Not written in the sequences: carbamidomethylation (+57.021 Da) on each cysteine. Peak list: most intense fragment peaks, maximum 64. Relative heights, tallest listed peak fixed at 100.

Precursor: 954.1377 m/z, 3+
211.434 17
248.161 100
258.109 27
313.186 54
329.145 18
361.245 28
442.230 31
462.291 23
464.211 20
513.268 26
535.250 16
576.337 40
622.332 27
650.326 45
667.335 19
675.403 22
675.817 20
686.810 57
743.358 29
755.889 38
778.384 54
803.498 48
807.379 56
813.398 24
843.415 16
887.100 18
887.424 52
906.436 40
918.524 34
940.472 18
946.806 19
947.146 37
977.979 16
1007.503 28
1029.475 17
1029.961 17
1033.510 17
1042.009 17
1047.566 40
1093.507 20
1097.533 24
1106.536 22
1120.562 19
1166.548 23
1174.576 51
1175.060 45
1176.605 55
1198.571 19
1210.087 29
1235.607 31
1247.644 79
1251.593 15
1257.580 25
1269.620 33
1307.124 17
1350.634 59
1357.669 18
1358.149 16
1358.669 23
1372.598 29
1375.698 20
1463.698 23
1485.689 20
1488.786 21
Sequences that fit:
1) ALQEAHQQTLDDLQAEEDKVNTLTK with a sodium ion in place of a proton (+21.982 Da) (unlocalised)	0.90
Fragment annotation:
248.161: y2
361.245: y3
462.291: y4
576.337: y5
675.403: y6
803.498: y7
918.524: y8
1047.566: y9
1176.605: y10
1247.644: y11
1375.698: y12
1488.786: y13
977.979: y17++
1042.009: y18++
1174.576: y20++
1210.087: y21++
313.186: b3
442.230: b4
513.268: b5
650.326: b6
778.384: b7
906.436: b8
1007.503: b9
1120.562: b10
1257.580: b11
1372.598: b12
686.810: b12++
1485.689: b13
743.358: b13++
807.379: b14++
1093.507: b19++
1307.124: b23++
1358.669: y12-NH3
1033.510: y18-NH3++
1097.533: y19-NH3++
622.332: a6
258.109: internal QE
329.145: internal QEA

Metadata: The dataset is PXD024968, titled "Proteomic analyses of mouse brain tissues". The biological source of the sample is Mus musculus. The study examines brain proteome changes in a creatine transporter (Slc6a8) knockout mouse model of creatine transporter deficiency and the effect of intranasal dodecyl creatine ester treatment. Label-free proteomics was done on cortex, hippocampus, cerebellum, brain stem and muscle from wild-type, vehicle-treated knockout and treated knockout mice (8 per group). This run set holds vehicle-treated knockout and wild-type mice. The digest was prepared with trypsin. Mass spectrometer Q Exactive HF, fragmentation HCD.